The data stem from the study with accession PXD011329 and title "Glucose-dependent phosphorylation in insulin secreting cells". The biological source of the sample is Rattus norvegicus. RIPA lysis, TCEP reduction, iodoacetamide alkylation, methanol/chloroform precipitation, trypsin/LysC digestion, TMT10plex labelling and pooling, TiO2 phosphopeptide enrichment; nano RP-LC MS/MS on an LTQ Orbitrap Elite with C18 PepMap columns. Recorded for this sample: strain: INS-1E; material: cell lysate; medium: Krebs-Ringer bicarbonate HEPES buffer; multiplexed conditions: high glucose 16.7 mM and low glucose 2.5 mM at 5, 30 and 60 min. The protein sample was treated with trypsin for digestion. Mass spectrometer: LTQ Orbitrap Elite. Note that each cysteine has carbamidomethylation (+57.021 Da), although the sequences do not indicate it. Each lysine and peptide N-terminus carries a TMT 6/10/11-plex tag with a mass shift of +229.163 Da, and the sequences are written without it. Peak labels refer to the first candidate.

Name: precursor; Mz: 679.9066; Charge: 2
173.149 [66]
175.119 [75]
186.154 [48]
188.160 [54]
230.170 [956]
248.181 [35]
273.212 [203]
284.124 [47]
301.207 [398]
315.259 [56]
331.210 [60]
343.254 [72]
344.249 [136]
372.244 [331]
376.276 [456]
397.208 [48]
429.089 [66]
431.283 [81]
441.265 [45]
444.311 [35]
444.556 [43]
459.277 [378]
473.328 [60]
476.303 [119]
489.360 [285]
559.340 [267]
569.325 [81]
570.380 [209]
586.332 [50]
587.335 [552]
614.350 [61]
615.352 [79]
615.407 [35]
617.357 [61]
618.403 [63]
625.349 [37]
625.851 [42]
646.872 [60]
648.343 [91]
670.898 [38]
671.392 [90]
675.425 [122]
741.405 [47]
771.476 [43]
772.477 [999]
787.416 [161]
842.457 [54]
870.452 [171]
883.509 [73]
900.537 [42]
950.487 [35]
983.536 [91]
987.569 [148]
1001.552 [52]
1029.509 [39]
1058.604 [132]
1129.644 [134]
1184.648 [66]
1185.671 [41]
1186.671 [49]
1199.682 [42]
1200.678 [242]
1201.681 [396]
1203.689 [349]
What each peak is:
376.276 y1+
489.360 y2+
618.403 y3+
675.425 y4+
772.477 y5+
900.537 y6+
987.569 y7+
1058.604 y8+
301.207 b1+
372.244 b2+
459.277 b3+
587.335 b4+
741.405 b6+
870.452 b7+
983.536 b8+
883.509 y6-NH3+
441.265 b3-H2O+
569.325 b4-H2O+
273.212 a1+
344.249 a2+
431.283 a3+
559.340 a4+
842.457 a7+
670.898 prec-H2O++
671.392 prec-NH3++
284.124 PGE internal
397.208 PGEL internal
230.170 cleaved tag
Putative IDs:
- AASQPGELK | 99%
Molecular formula: C54[13C]8H105N13[15N]2O18; Calculated mass: 1357.7971 Da; Explained intensity: 67%; Bond coverage: 8 of 8; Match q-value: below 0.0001; Source protein: Carboxypeptidase E (Cpe, P15087); Taxon: Rattus norvegicus; Residues the ladder does not order: none